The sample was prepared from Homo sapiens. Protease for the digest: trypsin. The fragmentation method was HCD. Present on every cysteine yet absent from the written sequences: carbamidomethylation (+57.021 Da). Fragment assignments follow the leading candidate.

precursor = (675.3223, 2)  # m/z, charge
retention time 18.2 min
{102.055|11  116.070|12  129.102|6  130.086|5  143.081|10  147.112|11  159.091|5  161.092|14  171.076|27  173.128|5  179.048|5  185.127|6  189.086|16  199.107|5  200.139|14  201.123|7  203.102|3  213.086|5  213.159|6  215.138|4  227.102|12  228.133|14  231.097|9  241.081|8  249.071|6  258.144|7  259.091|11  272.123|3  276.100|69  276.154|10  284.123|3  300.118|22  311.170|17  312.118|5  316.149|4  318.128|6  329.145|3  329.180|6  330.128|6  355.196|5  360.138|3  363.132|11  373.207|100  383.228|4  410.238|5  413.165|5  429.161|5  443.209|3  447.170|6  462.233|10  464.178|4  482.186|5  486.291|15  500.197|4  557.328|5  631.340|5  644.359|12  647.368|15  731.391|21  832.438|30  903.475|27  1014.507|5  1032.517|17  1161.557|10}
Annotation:
Imm-E: 102.055
y1-H2O: 129.102
y1-NH3: 130.086
y1: 147.112
a2: 161.092
b2-H2O: 171.076
internal AL: 185.127
b2: 189.086
internal PE-CO: 199.107
internal TE-CO: 203.102
internal TE-H2O: 213.086
internal PE: 227.102
internal TE: 231.097
internal EE-H2O: 241.081
y2-H2O: 258.144
internal EE: 259.091
y2: 276.154
b3-H2O: 300.118
internal EEA-H2O: 312.118
b3: 318.128
internal EEA: 330.128
y3-H2O: 355.196
internal TEE: 360.138
y3: 373.207
b4-H2O: 429.161
b4: 447.170
y4: 486.291
b5-H2O: 500.197
y5: 557.328
y6: 644.359
y7: 731.391
y8: 832.438
y9: 903.475
y10-H2O: 1014.507
y10: 1032.517
y11: 1161.557
Putative peptide: STEEATSSALPEK
How sure: 0.99
Calculated mass: 1348.6358 Da | Precursor mass error: -4.3 ppm | Protein: Nuclear pore complex protein Nup214 (NUP214, P35658) | Position in protein: 1492-1504 | Protein's organism: Homo sapiens | Observed mass: 1348.630 Da | Order not fixed by the main ion series: S1-T2